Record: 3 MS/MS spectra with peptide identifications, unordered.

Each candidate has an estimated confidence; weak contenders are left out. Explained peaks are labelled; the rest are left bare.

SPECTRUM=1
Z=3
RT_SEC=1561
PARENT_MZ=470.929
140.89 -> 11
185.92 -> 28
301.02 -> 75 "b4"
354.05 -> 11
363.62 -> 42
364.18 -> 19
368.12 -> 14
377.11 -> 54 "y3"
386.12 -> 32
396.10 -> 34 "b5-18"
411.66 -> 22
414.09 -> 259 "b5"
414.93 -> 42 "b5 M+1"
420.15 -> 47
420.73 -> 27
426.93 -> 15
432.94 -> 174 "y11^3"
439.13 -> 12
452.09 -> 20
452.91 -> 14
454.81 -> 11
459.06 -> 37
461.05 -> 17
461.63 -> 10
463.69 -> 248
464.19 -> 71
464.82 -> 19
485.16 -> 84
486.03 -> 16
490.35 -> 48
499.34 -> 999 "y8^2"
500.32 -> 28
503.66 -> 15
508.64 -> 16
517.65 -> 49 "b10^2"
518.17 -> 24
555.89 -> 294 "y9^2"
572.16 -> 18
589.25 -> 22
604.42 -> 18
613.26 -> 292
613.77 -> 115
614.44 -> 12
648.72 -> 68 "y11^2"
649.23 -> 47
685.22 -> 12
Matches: {"GGSVIKYSKNTTR": "highly likely"}
Order taken from the database: S3-V4, K6-N10, T11-R13

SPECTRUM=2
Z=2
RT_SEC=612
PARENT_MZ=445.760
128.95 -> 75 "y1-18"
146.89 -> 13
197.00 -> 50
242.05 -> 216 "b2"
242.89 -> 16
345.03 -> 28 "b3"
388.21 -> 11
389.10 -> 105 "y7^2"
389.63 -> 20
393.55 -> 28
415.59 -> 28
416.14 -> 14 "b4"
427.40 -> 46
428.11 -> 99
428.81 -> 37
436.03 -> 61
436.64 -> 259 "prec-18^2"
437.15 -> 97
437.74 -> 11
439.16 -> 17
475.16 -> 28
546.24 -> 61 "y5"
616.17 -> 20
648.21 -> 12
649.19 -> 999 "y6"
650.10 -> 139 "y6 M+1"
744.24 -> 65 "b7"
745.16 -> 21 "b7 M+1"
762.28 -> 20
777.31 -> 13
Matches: {"LKCASLQK": "almost certain"}
Order taken from the database: S5-Q7

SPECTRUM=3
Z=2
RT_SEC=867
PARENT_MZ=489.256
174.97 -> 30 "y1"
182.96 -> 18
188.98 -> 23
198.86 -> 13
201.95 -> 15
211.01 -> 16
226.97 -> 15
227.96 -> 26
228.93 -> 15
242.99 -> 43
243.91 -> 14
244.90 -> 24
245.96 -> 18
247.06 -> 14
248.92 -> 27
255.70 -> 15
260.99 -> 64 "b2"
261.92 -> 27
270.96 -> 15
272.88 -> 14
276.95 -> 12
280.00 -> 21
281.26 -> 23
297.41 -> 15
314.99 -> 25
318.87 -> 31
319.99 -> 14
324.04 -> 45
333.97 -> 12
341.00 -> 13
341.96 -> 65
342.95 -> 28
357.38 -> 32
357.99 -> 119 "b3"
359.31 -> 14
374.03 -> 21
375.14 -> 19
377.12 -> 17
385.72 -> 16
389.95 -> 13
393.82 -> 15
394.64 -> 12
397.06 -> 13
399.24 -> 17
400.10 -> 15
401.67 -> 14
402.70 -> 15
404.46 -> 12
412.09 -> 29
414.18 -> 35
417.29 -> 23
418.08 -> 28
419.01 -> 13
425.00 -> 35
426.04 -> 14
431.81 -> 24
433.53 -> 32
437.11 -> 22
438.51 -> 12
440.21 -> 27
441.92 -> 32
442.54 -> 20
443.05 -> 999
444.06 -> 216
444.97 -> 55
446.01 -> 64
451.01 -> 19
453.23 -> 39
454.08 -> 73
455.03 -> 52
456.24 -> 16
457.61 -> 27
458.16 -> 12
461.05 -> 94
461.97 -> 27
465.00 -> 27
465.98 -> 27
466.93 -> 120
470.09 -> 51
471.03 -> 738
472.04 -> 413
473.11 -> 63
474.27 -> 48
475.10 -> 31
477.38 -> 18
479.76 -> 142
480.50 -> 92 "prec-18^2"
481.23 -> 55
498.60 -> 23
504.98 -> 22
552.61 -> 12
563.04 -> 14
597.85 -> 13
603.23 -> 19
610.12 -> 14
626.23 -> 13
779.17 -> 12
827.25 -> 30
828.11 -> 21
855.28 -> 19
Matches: {"YPPGTSLSR": "highly likely"}
Order taken from the database: Y1-P2, G4-S8

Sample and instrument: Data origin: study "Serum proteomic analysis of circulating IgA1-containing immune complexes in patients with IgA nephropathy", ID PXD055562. Material from Homo sapiens was analysed. The study asks which serum proteins travel with IgA1 in circulating immune complexes in IgA nephropathy. Serum IgA1 from patients and healthy controls was purified and separated by size exclusion chromatography into three molecular forms: immune complexes, polymeric IgA1 and monomeric IgA1. Each form was proteolytically digested and its proteome profiled by LC-MS. Cleavage enzyme: trypsin. The measurements were made on LTQ Orbitrap Velos. Fragment m/z values are accurate only to about 0.5.